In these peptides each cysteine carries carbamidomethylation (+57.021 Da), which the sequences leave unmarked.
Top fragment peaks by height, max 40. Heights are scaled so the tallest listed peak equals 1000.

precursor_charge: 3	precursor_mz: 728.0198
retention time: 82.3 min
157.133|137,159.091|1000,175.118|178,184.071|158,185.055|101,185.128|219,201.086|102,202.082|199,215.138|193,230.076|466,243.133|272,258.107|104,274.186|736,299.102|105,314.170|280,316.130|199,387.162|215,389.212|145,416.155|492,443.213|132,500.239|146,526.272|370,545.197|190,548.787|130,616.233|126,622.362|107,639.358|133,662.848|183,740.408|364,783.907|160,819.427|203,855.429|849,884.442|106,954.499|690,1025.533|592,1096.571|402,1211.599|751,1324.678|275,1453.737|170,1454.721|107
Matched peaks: y_1 at 175.118; y_2 at 274.186; y_3 at 389.212; y_4 at 526.272; y_5 at 639.358; y_6 at 740.408; y_7 at 855.429; y_8 at 954.499; y_9 at 1025.533; y_10 at 1096.571; y_10²⁺ at 548.787; y_11 at 1211.599; y_12 at 1324.678; y_12²⁺ at 662.848; y_14²⁺ at 783.907; y_15²⁺ at 819.427; b_2 at 230.076; b_3 at 416.155; b_4 at 545.197; b_5 at 616.233; a_2 at 202.082; internal-AL-CO at 157.133; internal-AL at 185.128; internal-EA at 201.086; internal-TI at 215.138; internal-LE at 243.133; internal-DAA at 258.107; internal-EAL at 314.170; internal-WE at 316.130; internal-WEA at 387.162; internal-EALE at 443.213; immonium W at 159.091
Leading candidate: NDWEALEIDAAVDTIHDVR
Match probability: 99%
Precursor error: +1.7 ppm; Matched intensity: 91%; Bond coverage: 16 of 18; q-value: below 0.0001; Source protein: glutathione transferase (100115049, A0A7M6US12); Measured neutral mass: 2181.038 Da; Order not fixed by the main ion series: N1-D2, L6-E7

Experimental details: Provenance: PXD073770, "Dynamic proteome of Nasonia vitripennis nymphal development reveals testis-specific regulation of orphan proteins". Species: Nasonia vitripennis. Digested with trypsin. Source instrument: Q Exactive HF.